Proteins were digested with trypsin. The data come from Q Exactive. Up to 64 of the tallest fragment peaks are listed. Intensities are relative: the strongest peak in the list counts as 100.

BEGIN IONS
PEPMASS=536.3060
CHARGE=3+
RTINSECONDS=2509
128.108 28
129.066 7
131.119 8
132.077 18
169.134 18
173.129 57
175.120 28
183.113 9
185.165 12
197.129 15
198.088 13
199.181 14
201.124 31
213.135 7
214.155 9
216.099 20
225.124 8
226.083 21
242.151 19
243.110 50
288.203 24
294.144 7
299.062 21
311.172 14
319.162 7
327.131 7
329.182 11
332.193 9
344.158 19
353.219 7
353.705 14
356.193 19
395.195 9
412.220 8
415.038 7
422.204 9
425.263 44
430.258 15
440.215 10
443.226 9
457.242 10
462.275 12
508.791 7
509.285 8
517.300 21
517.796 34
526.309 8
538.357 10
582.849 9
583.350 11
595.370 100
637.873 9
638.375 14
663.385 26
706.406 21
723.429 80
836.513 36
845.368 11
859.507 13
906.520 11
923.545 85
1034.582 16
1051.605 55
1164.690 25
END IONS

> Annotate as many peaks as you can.
y5 595.370 | y8 923.545 | y6 723.429 | a2 173.129 | y9 1051.605 | int. NQ 243.110 | y3 425.263 | y7 836.513 | y9-NH3++ 517.796 | b2 201.124 | y1 175.120 | y10 1164.690 | y2 288.203 | y6-NH3 706.406 | y9-H2O++ 517.300 | int. TN 216.099 | int. TNQ 344.158 | int. QL 242.151 | int. NQL 356.193 | y9-NH3 1034.582 | y6-NH3++ 353.705 | int. LQS-H2O 311.172 | int. TN-H2O 198.088 | y8++ 462.275 | y10++ isotope 583.350 | y8-NH3 906.520 | int. LQS 329.182 | int. TNQL 457.242 | int. QL-CO 214.155 | b4 443.226 | b2-H2O 183.113 | y10++ 582.849 | y11-H2O++ 637.873 | y9++ 526.309 | y3++ 213.135

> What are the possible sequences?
{"VTNQLQSLQGLHLR": "98%"}

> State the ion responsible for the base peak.
mz=595.370; ion=y5; description=the last 5 residues (GLHLR), charge 1+

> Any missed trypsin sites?
None.

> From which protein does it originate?
MPN domain-containing protein (FUG_LOCUS296858, A0A2H3H4D1, Gibberella zeae), residues 198 to 211.